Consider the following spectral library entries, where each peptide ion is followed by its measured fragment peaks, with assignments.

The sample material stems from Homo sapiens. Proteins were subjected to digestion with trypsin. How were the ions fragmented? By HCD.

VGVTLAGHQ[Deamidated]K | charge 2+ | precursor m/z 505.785
101.071; 25
102.055; 12
110.072; 22 = imm(H)
112.051; 19
117.066; 17
129.102; 57 = a2
130.086; 21 = y1-NH3
140.959; 22
147.113; 48 = y1
157.097; 37 = b2
175.119; 16
201.123; 21 = int(VT)
209.103; 13
212.103; 16
235.106; 15
244.164; 14
251.150; 17
256.165; 57 = b3
258.145; 12 = y2-H2O
276.156; 11 = y2
378.205; 12 = y7++
427.739; 11 = y8++
444.717; 13
445.727; 33
456.251; 24 = y9++
462.255; 14
464.957; 100
465.951; 15
470.236; 26 = y4
486.253; 12
488.236; 12
495.998; 15
541.273; 57 = y5
654.356; 34 = y6
700.843; 12
727.364; 14
755.405; 83 = y7
854.467; 11 = y8
911.494; 38 = y9
916.428; 15
Chance of being right: 0.99

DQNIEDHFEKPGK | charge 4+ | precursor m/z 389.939
110.071; 36 = imm(H)
120.081; 41 = imm(F)
129.103; 86 = y1-H2O
133.061; 22
134.993; 11
141.102; 13
147.113; 40 = y1
175.119; 21
183.113; 15
200.140; 22
204.134; 49 = y2
209.056; 14
227.065; 12 = b2-NH3
234.124; 12
244.094; 13 = b2
284.009; 35
289.991; 36
294.146; 11
301.187; 100 = y3
301.992; 76
305.985; 80
333.963; 13
344.001; 93
345.962; 37
350.839; 16
356.841; 56
364.125; 15
366.421; 12
371.229; 21
373.180; 13
421.203; 15
421.728; 16 = y7++
479.240; 18 = y8++
511.191; 17
534.760; 54 = y9-H2O++
543.765; 22 = y9++
558.333; 25 = y5
640.232; 15
705.390; 15 = y6
1020.762; 12
Chance of being right: 0.99